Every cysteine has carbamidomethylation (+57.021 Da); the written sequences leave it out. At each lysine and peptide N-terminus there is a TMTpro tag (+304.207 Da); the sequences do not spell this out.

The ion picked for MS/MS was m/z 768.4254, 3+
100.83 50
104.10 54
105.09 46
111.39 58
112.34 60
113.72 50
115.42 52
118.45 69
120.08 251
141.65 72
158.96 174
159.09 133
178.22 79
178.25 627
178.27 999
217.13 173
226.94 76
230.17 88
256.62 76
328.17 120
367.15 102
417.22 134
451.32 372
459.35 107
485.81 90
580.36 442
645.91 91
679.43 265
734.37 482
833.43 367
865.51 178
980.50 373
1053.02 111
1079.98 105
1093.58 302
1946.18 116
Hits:
#1 EGNEVFLPFTWVEK, 99%
Mods: only the fixed ones
Chemical formula: C97[13C]14H165N19[15N]4O29
Precursor mass error: +2.1 ppm
Bonds covered: 8 of 13
Peaks accounted for: b4 at 734.37; y2 at 580.36; b6 at 980.50; y1 at 451.32; b5 at 833.43; b7 at 1093.58; y3 at 679.43; imm F at 120.08; y4 at 865.51; imm W at 159.09

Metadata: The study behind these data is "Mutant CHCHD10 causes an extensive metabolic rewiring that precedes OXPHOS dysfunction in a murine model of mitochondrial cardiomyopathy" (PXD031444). Sample source (organism): Mus musculus. The sample: material: heart. The digesting enzyme was trypsin. Mass spectrometer Orbitrap Fusion Lumos, fragmentation HCD.